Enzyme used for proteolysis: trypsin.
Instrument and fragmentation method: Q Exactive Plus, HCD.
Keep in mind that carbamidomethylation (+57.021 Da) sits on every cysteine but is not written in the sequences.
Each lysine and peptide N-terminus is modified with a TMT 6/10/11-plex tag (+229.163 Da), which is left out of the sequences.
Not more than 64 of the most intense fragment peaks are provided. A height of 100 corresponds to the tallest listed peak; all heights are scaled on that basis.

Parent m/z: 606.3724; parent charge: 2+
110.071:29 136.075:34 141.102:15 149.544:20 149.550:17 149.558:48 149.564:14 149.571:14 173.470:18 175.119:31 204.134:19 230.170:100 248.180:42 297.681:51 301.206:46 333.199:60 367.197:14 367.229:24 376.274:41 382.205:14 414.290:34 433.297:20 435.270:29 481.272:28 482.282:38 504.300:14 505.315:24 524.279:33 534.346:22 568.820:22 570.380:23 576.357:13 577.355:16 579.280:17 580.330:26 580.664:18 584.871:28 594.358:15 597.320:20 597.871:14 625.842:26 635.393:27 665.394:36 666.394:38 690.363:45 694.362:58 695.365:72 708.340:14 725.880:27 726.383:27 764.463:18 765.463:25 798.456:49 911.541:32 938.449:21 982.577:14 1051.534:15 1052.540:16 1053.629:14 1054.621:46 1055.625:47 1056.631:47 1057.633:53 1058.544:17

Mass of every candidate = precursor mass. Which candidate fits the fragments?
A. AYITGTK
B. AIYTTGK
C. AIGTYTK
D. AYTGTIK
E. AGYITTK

B, that is, AIYTTGK. b and y ions with a match: 6 for A, 9 for B, 5 for C, 3 for D and 3 for E.

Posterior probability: 99%
Matched peaks: 230.170 (whole tag), 798.456 (y(5)), 301.206 (b(1)), 376.274 (y(1)), 414.290 (b(2)), 136.075 (Imm-Y), 911.541 (y(6)), 635.393 (y(4)), 534.346 (y(3)), 433.297 (y(2)), 577.355 (b(3))
Likely co-fragmented peptide: HINAVLAGDPDIGHR, 3+, precursor 605.33. Ions: 175.119 (y(1)), 482.282 (y(4)), 594.358 (b(3)), 665.394 (b(4)), 694.362 (y(6)), 764.463 (b(5))